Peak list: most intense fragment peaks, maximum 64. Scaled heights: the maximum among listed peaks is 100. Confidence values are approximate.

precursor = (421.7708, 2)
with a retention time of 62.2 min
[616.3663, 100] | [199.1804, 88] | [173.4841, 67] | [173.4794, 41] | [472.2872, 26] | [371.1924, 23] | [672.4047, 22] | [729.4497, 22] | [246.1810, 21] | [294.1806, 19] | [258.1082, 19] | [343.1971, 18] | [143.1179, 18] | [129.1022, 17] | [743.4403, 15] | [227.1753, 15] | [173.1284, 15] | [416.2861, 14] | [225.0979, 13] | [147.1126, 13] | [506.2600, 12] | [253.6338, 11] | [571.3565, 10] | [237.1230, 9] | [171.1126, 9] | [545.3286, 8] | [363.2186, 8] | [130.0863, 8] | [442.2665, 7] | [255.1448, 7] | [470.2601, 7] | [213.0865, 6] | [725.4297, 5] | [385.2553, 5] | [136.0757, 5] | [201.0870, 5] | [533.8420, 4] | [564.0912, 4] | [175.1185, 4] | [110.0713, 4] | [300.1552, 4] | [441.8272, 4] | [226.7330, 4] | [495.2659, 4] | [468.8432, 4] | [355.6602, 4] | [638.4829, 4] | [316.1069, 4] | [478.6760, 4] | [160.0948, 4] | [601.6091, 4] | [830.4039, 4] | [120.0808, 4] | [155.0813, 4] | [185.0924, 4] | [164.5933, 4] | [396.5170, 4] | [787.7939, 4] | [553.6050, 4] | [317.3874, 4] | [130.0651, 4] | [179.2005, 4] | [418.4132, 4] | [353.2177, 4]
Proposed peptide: LIAEGLVK (confidence 0.99)
Modified residues: none; Theoretical neutral mass: 841.5273 Da; Cleavages seen: 6 of 7; Protein: Pre-rRNA-processing protein TSR2 (CHLRE_10g426250v5, A0A2K3D9I7); Position in protein: 102-109
Marked peaks:
[616.3663, 100] "y6" | [199.1804, 88] "a2" | [173.4841, 67] "n/a" | [173.4794, 41] "n/a" | [472.2872, 26] "n/a" | [371.1924, 23] "int IAEG" | [672.4047, 22] "n/a" | [729.4497, 22] "y7" | [246.1810, 21] "y2" | [294.1806, 19] "n/a" | [258.1082, 19] "int AEG" | [343.1971, 18] "n/a" | [143.1179, 18] "n/a" | [129.1022, 17] "y1-H2O" | [743.4403, 15] "n/a" | [227.1753, 15] "b2" | [173.1284, 15] "n/a" | [416.2861, 14] "y4" | [225.0979, 13] "n/a" | [147.1126, 13] "y1" | [506.2600, 12] "n/a" | [253.6338, 11] "n/a" | [571.3565, 10] "n/a" | [237.1230, 9] "n/a" | [171.1126, 9] "n/a" | [545.3286, 8] "y5" | [363.2186, 8] "n/a" | [130.0863, 8] "y1-NH3" | [442.2665, 7] "n/a" | [255.1448, 7] "n/a" | [470.2601, 7] "n/a" | [213.0865, 6] "n/a" | [725.4297, 5] "n/a" | [385.2553, 5] "n/a" | [136.0757, 5] "n/a" | [201.0870, 5] "n/a" | [533.8420, 4] "n/a" | [564.0912, 4] "n/a" | [175.1185, 4] "n/a" | [110.0713, 4] "n/a" | [300.1552, 4] "int EGL" | [441.8272, 4] "n/a" | [226.7330, 4] "n/a" | [495.2659, 4] "n/a" | [468.8432, 4] "n/a" | [355.6602, 4] "n/a" | [638.4829, 4] "n/a" | [316.1069, 4] "n/a" | [478.6760, 4] "n/a" | [160.0948, 4] "n/a" | [601.6091, 4] "n/a" | [830.4039, 4] "n/a" | [120.0808, 4] "n/a" | [155.0813, 4] "n/a" | [185.0924, 4] "n/a" | [164.5933, 4] "n/a" | [396.5170, 4] "n/a" | [787.7939, 4] "n/a" | [553.6050, 4] "n/a" | [317.3874, 4] "n/a" | [130.0651, 4] "n/a" | [179.2005, 4] "n/a" | [418.4132, 4] "n/a" | [353.2177, 4] "n/a"

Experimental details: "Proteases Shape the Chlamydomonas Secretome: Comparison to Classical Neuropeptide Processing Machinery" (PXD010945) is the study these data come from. The biological material was derived from Chlamydomonas reinhardtii. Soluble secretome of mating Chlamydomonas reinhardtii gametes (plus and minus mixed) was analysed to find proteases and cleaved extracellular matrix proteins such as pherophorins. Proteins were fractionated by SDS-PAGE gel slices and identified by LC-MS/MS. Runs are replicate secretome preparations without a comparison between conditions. Soluble mating secretome separated by SDS-PAGE, gel slices in-gel digested with trypsin; nanoUPLC C18 reversed-phase, 3-35% acetonitrile gradient, Orbitrap Fusion DDA; Mascot search. Experimental condition: material: soluble secretome of mating gametes; extract: SDS-PAGE gel slice, tryptic digest. Cleaved with trypsin. These are HCD spectra acquired on Orbitrap Fusion.